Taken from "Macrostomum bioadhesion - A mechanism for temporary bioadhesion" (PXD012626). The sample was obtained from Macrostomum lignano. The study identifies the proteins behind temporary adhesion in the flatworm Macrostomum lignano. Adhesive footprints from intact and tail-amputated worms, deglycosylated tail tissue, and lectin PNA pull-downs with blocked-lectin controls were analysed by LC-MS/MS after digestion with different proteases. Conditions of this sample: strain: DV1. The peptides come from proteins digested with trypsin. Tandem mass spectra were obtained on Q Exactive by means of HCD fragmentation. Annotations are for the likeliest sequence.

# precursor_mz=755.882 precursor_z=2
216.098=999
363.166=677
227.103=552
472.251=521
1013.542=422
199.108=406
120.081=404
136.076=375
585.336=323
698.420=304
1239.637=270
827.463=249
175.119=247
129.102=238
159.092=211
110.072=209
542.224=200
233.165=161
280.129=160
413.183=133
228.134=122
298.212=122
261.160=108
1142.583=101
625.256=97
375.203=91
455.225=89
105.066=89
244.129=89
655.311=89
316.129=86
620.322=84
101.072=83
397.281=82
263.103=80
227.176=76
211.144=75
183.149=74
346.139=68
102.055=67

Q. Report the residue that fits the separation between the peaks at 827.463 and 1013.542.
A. Measured gap 186.079 versus residue mass 186.079: a match to tryptophan (W).

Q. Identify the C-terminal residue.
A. It is arginine (R).

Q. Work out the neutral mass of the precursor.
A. M = (m/z − 1.00728) × 2 = 1509.749 Da.

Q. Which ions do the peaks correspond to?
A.
175.119 y(1)
375.203 y(3)
472.251 y(4)
585.336 y(5)
698.420 y(6)
827.463 y(7)
1013.542 y(8)
1142.583 y(9)
1239.637 y(10)
620.322 y(10)++
455.225 y(4)-NH3
244.129 a(3)
413.183 internal-PEW
542.224 internal-PEWE
655.311 internal-PEWEI
102.055 imm E
159.092 imm W

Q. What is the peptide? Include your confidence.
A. DGVPEWEILPAER
Confidence: 0.99
Alternative assignments: none in contention

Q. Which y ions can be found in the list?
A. y1, y3, y4, y5, y6, y7, y8, y9 and y10.